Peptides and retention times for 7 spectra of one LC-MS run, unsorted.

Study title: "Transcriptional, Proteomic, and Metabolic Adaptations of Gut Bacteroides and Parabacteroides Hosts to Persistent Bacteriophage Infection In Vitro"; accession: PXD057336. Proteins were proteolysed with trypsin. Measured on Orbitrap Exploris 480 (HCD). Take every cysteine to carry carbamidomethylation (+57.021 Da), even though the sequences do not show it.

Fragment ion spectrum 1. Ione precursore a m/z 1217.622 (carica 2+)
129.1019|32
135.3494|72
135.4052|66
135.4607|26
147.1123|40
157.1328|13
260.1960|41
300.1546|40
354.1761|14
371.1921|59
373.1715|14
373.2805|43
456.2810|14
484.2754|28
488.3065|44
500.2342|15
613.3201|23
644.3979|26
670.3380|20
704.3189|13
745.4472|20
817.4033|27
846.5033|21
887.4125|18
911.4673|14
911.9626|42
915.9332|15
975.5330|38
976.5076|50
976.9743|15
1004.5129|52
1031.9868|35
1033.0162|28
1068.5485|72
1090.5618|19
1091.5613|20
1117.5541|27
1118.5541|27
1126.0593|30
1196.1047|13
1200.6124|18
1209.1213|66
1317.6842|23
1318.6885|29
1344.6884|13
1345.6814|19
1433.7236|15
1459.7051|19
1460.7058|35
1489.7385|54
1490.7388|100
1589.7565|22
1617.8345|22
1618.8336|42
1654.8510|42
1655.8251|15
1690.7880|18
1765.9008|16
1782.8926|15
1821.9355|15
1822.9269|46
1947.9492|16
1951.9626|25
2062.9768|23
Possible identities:
- ALDALEGFKGDNIDETTGVDIIK (99%)
Peak assignments:
m/z 129.10: y(1)-H2O+
m/z 147.11: y(1)+
m/z 157.13: a(2)+
m/z 260.20: y(2)+
m/z 300.15: b(3)+
m/z 371.19: b(4)+
m/z 373.17: internal-TGVD
m/z 373.28: y(3)+
m/z 456.28: a(5)+
m/z 484.28: b(5)+
m/z 488.31: y(4)+
m/z 613.32: b(6)+
m/z 644.40: y(6)+
m/z 670.34: b(7)+
m/z 745.45: y(7)+
m/z 817.40: b(8)+
m/z 846.50: y(8)+
m/z 887.41: b(17)-NH3++
m/z 911.47: y(17)++
m/z 915.93: b(18)-NH3++
m/z 975.53: y(9)+
m/z 1090.56: y(10)+
m/z 1091.56: y(10)+ isotope
m/z 1117.55: b(11)+
m/z 1118.55: b(11)+ isotope
m/z 1209.12: precursor-NH3++
m/z 1317.68: y(12)+
m/z 1318.69: y(12)+ isotope
m/z 1344.69: b(13)+
m/z 1345.68: b(13)+ isotope
m/z 1459.71: b(14)+
m/z 1489.74: y(14)+
m/z 1617.83: y(15)+
m/z 1618.83: y(15)+ isotope
m/z 1821.94: y(17)+
Recorded at 91.5 min

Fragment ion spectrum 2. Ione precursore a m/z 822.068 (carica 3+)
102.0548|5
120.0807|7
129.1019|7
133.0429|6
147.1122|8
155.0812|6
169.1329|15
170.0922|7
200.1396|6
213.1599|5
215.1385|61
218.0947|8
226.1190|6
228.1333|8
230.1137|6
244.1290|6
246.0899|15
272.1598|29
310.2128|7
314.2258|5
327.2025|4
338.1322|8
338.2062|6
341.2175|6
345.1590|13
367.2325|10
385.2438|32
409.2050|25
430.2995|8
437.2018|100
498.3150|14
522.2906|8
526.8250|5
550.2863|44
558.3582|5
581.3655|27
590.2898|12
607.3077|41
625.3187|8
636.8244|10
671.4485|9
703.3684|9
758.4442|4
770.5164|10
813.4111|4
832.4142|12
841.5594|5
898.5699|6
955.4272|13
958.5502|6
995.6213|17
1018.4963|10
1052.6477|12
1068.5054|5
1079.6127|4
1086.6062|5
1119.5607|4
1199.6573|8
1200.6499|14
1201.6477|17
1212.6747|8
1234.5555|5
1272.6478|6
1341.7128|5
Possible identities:
- NMVADGATDFTECGPGAVLQGLIK (99%)
Peak assignments:
m/z 102.05: imm. E
m/z 120.08: imm. F
m/z 129.10: y(1)-H2O+
m/z 133.04: imm. C(cam)
m/z 147.11: y(1)+
m/z 218.09: a(2)+
m/z 246.09: b(2)+
m/z 345.16: b(3)+
m/z 430.30: y(4)+
m/z 498.32: y(10)++
m/z 526.83: y(11)++
m/z 558.36: y(5)+
m/z 671.45: y(6)+
m/z 770.52: y(7)+
m/z 841.56: y(8)+
m/z 898.57: y(9)+
m/z 995.62: y(10)+
m/z 1052.65: y(11)+
m/z 1212.67: y(12)+
m/z 1341.71: y(13)+
Recorded at 112.6 min

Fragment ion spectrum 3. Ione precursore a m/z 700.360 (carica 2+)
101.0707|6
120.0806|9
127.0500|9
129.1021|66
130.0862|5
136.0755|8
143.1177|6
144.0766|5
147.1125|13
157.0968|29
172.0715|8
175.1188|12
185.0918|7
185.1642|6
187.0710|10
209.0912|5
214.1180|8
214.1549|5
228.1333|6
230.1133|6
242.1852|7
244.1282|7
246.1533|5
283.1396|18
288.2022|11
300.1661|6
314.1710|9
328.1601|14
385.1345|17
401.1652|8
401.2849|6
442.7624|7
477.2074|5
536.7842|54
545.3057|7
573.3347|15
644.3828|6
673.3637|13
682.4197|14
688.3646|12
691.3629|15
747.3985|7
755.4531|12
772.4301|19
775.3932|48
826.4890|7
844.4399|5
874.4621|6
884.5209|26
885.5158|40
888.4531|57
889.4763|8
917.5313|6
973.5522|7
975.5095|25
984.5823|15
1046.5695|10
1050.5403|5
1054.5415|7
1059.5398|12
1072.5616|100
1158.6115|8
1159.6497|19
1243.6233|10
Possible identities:
- GVGNPSLSDGDILR (99%)
Peak assignments:
m/z 129.10: a(2)+
m/z 144.08: internal-GN-CO
m/z 157.10: b(2)+
m/z 172.07: internal-GN
m/z 175.12: y(1)+
m/z 185.09: internal-PS
m/z 214.12: b(3)+
m/z 288.20: y(2)+
m/z 300.17: a(4)+
m/z 328.16: b(4)+
m/z 401.17: internal-DGDI
m/z 401.28: y(3)+
m/z 536.78: y(10)++
m/z 573.33: y(5)+
m/z 688.36: y(6)+
m/z 775.39: y(7)+
m/z 975.51: y(9)+
m/z 1054.54: y(10)-H2O+
m/z 1072.56: y(10)+
m/z 1243.62: y(12)+
Recorded at 65.7 min

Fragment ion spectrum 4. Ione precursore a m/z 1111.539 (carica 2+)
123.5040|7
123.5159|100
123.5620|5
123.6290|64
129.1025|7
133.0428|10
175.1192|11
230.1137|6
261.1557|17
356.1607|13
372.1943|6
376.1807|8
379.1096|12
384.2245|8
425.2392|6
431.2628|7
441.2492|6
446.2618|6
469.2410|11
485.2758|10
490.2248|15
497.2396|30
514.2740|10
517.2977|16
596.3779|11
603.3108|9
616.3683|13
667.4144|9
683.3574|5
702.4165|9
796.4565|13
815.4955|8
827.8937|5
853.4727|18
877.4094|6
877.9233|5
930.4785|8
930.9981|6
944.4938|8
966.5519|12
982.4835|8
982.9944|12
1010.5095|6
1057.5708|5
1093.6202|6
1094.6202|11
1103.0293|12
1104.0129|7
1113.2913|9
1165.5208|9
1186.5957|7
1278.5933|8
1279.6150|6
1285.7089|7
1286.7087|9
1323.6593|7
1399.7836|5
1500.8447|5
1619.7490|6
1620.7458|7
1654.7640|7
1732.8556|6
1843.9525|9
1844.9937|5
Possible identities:
- [Gln->pyro-Glu]-QFPLVDSEHEINNLLNDNK (99%)
Peak assignments:
m/z 129.10: y(1)-H2O+
m/z 261.16: y(2)+
m/z 356.16: b(3)+
m/z 376.18: y(3)+
m/z 425.24: internal-PLVD
m/z 441.25: a(4)+
m/z 469.24: b(4)+
m/z 490.22: y(4)+
m/z 603.31: y(5)+
m/z 827.89: y(14)++
m/z 877.41: y(15)++
m/z 944.49: y(8)+
m/z 982.48: y(17)++
m/z 1057.57: y(9)+
m/z 1103.03: precursor-NH3++
m/z 1165.52: b(10)+
m/z 1186.60: y(10)+
m/z 1278.59: b(11)+
m/z 1323.66: y(11)+
m/z 1619.75: b(14)+
m/z 1620.75: b(14)+ isotope
m/z 1654.76: y(14)+
m/z 1732.86: b(15)+
Another precursor seems to contribute: M[Oxidation]ACPDMTLEQNVLSALGQVK [z=2] - b(3)+ 379.11, y(4)+ 431.26, y(7)+ 702.42, y(8)+ 815.50, y(12)+ 1285.71
Recorded at 111.4 min

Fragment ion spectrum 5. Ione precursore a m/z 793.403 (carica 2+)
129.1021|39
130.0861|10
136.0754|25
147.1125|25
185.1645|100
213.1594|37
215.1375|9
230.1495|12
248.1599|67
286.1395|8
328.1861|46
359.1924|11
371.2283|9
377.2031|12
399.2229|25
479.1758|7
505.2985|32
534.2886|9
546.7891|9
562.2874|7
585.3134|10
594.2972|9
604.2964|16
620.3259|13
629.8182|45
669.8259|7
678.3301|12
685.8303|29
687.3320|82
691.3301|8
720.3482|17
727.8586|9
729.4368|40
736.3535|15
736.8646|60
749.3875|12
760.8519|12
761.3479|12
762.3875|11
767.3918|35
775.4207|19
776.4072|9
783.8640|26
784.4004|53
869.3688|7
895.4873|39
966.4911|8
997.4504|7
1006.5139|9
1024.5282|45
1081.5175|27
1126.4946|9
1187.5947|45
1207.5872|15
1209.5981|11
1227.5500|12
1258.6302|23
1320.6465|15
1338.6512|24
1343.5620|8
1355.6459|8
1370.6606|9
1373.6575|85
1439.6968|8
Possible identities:
- IVDAYEKFDKETK (90%)
Peak assignments:
m/z 129.10: y(1)-H2O+
m/z 130.09: y(1)-NH3+
m/z 136.08: imm. Y
m/z 147.11: y(1)+
m/z 185.16: a(2)+
m/z 213.16: b(2)+
m/z 230.15: y(2)-H2O+
m/z 248.16: y(2)+
m/z 286.14: internal-VDA
m/z 328.19: b(3)+
m/z 359.19: y(3)-H2O+
m/z 371.23: a(4)+
m/z 377.20: y(3)+
m/z 399.22: b(4)+
m/z 479.18: internal-DAYE
m/z 505.30: y(4)+
m/z 534.29: a(5)+
m/z 562.29: b(5)+
m/z 594.30: y(9)++
m/z 620.33: y(5)+
m/z 629.82: y(10)++
m/z 669.83: b(11)++
m/z 678.33: y(11)-H2O++
m/z 687.33: y(11)++
m/z 691.33: b(6)+
m/z 720.35: b(12)++
m/z 727.86: y(12)-H2O++
m/z 736.86: y(12)++
m/z 749.39: y(6)-H2O+
m/z 767.39: y(6)+
m/z 784.40: precursor-H2O++
m/z 895.49: y(7)+
m/z 966.49: b(8)+
m/z 1006.51: y(8)-H2O+
m/z 1024.53: y(8)+
m/z 1081.52: b(9)+
m/z 1187.59: y(9)+
m/z 1258.63: y(10)+
m/z 1320.65: b(11)-H2O+
m/z 1338.65: b(11)+
m/z 1355.65: y(11)-H2O+
m/z 1373.66: y(11)+
m/z 1439.70: b(12)+
Recorded at 43.9 min

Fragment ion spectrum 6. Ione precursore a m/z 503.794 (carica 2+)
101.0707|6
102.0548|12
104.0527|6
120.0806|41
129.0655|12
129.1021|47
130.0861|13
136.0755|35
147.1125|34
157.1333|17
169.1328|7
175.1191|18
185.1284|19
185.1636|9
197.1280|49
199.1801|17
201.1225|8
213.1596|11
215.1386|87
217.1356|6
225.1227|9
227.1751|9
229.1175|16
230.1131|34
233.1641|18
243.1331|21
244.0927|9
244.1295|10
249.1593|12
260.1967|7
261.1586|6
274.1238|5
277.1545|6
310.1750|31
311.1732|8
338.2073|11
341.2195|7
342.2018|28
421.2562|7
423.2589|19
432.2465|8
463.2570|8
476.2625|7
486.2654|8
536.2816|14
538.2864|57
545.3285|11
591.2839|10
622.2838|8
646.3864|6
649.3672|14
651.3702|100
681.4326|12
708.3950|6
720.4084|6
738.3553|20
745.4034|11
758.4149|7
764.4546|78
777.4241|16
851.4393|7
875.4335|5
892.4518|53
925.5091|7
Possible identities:
- EIILDLYK (99%)
Peak assignments:
m/z 102.05: a(1)+
m/z 129.10: y(1)-H2O+
m/z 130.09: y(1)-NH3+
m/z 136.08: imm. Y
m/z 147.11: y(1)+
m/z 199.18: internal-II-CO
m/z 201.12: internal-LD-CO
m/z 215.14: a(2)+
m/z 225.12: b(2)-H2O+
m/z 227.18: internal-II
m/z 229.12: internal-LD
m/z 243.13: b(2)+
m/z 249.16: internal-LY-CO
m/z 277.15: internal-LY
m/z 310.18: y(2)+
m/z 338.21: b(3)-H2O+
m/z 342.20: internal-ILD
m/z 423.26: y(3)+
m/z 538.29: y(4)+
m/z 651.37: y(5)+
m/z 764.45: y(6)+
Recorded at 80.0 min

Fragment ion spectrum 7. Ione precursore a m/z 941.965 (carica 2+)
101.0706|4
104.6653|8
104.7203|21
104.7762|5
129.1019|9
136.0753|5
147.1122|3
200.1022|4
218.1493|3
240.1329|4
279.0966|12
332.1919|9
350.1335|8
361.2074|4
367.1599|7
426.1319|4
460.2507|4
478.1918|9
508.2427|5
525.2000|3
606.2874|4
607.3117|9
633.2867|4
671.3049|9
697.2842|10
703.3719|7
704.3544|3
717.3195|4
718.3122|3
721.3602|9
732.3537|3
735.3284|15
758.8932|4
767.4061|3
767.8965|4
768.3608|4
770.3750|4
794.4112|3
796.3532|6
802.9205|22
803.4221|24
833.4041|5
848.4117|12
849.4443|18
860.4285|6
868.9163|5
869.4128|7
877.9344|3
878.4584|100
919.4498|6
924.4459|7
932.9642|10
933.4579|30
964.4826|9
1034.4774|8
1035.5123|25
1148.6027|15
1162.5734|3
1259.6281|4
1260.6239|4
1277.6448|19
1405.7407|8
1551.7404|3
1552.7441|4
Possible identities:
- YDAQKEIADKNFQNAK (99%)
Peak assignments:
m/z 101.07: imm. Q
m/z 129.10: y(1)-H2O+
m/z 136.08: imm. Y
m/z 147.11: y(1)+
m/z 200.10: internal-AQ
m/z 218.15: y(2)+
m/z 279.10: b(2)+
m/z 332.19: y(3)+
m/z 350.13: b(3)+
m/z 460.25: y(4)+
m/z 478.19: b(4)+
m/z 606.29: b(5)+
m/z 703.37: y(12)++
m/z 717.32: b(6)-H2O+
m/z 721.36: y(6)+
m/z 735.33: b(6)+
m/z 758.89: y(13)-NH3++
m/z 767.41: y(13)++
m/z 794.41: y(14)-NH3++
m/z 802.92: y(14)++
m/z 803.42: y(14)++ isotope
m/z 848.41: b(7)+
m/z 860.43: y(15)++
m/z 868.92: b(15)++
m/z 869.41: b(15)++ isotope
m/z 919.45: b(8)+
m/z 932.96: precursor-H2O++
m/z 933.46: precursor-NH3++
m/z 964.48: y(8)+
m/z 1034.48: b(9)+
m/z 1035.51: y(9)+
m/z 1148.60: y(10)+
m/z 1162.57: b(10)+
m/z 1259.63: y(11)-H2O+
m/z 1260.62: y(11)-NH3+
m/z 1277.64: y(11)+
m/z 1405.74: y(12)+
m/z 1551.74: b(13)+
m/z 1552.74: b(13)+ isotope
Recorded at 41.6 min